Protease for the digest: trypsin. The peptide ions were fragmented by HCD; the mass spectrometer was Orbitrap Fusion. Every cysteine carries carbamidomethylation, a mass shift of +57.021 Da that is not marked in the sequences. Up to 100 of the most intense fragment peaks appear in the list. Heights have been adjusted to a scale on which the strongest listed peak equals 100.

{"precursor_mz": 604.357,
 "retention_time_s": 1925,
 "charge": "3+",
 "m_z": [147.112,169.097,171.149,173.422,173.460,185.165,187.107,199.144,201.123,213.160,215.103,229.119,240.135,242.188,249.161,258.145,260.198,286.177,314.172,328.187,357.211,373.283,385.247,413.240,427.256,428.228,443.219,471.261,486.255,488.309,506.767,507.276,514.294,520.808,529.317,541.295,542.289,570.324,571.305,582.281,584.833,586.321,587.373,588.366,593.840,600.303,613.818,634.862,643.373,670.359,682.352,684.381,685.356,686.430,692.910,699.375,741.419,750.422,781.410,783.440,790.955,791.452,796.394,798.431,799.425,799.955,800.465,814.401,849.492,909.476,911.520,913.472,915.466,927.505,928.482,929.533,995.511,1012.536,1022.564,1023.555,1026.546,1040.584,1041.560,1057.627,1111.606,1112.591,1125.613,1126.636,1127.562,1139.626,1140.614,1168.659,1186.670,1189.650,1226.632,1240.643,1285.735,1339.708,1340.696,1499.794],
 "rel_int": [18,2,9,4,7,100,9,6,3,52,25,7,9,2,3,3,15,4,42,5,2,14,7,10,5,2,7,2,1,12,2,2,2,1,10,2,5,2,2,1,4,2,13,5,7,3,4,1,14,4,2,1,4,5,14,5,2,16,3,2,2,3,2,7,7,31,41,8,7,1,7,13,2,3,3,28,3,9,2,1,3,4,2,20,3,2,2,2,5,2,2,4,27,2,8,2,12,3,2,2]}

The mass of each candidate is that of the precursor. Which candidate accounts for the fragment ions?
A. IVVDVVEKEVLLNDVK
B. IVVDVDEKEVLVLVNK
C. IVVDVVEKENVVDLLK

C
The b and y ion matches total 15 for A, 9 for B and 19 for C.

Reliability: confident, 99%
Fragment matches:
147.112: y1+
260.198: y2+
373.283: y3+
488.309: y4+
587.373: y5+
929.533: y8+
1057.627: y9+
529.317: y9++
1186.670: y10+
593.840: y10++
1285.735: y11+
643.373: y11++
692.910: y12++
750.422: y13++
799.955: y14++
849.492: y15++
213.160: b2+
427.256: b4+
1125.613: b10+
242.188: y2-H2O+
911.520: y8-H2O+
520.808: y9-NH3++
1168.659: y10-H2O+
584.833: y10-H2O++
634.862: y11-NH3++
741.419: y13-H2O++
790.955: y14-H2O++
185.165: a2+
171.149: int. VV-CO
187.107: int. VD-CO
199.144: int. VV
201.123: int. VE-CO
215.103: int. VD
229.119: int. VE
240.135: int. EK-H2O
258.145: int. EK
314.172: int. VVD
328.187: int. VVE
357.211: int. VEK
413.240: int. VVDV
486.255: int. VEKE
791.452: y14-H2O++ M+1